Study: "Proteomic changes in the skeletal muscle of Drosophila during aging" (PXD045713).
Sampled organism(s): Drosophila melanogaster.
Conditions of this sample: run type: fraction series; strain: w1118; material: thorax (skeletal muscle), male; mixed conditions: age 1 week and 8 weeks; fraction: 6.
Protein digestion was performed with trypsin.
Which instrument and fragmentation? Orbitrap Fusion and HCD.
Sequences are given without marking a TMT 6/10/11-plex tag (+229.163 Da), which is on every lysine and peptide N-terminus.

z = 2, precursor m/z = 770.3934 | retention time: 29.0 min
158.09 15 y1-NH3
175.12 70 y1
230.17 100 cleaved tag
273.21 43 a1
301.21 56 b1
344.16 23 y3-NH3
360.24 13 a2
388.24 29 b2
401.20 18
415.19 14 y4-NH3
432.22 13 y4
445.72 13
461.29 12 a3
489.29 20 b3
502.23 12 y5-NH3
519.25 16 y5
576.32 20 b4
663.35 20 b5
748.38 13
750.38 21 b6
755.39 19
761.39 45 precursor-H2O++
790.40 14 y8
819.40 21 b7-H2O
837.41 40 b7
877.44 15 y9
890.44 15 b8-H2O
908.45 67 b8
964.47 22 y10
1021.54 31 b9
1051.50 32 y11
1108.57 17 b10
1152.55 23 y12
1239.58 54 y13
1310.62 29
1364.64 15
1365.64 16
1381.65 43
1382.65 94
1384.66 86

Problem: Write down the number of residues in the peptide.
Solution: 14 amino acid residues.

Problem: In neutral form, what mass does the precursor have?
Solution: In daltons, 1538.772, from (m/z − 1.00728) × 2.

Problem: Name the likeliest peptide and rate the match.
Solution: ASTSSSSALSAGER
ID confidence: 99%

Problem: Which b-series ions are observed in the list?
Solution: b1, b2, b3, b4, b5, b6, b7, b8, b9 and b10.

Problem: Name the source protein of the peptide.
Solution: Bruchpilot, isoform N (brp, A0ACD4DAP6), residues 1680 to 1693.

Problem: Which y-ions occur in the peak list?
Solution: y1, y4, y5, y8, y9, y10, y11, y12 and y13.